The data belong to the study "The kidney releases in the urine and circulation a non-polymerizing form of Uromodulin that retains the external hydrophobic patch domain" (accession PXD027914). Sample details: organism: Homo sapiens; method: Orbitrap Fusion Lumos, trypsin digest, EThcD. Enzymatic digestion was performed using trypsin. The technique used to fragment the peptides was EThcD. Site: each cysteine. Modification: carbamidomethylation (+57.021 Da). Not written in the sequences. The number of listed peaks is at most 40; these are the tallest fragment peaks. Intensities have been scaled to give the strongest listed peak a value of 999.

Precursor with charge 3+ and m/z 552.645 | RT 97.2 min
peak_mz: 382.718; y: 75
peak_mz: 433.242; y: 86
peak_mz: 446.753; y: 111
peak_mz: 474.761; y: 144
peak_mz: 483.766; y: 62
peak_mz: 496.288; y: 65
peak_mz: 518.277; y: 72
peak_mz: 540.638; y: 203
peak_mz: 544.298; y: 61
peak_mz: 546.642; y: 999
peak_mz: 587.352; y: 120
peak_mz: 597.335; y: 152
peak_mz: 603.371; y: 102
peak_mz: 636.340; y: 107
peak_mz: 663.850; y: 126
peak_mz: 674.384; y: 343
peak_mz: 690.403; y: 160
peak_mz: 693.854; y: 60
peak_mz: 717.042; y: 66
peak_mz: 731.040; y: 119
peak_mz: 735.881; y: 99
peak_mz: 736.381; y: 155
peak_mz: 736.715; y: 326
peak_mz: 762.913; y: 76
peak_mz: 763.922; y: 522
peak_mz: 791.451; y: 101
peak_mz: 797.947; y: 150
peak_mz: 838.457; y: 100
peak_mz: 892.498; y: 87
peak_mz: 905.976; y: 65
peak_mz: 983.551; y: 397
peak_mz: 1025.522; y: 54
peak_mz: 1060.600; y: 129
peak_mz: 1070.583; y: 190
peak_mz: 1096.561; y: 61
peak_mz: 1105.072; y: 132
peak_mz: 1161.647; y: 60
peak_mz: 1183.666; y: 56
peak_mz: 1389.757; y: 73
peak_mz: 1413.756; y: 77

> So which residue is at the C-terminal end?
K = lysine.

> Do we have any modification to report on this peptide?
Negative.

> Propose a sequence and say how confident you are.
LHLDTLATTSLETLK 99%

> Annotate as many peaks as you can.
prec-H2O 3+ = 546.642 | c14 2+ = 763.922 | c9 = 983.551 | z6 = 674.384 | c10 = 1070.583 | y6 = 690.403 | c5 = 597.335 | b9-H2O 2+ = 474.761 | z10 = 1060.600 | z5 = 587.352 | y8 2+ = 446.753 | y5 = 603.371 | y7 = 791.451 | y8 = 892.498 | b8 2+ = 433.242 | c13 = 1413.756 | y14-H2O 2+ = 762.913 | b7 2+ = 382.718 | z13 = 1389.757 | b10-H2O 2+ = 518.277 | c4 = 496.288 | b9 2+ = 483.766 | z11 = 1161.647 | c11 = 1183.666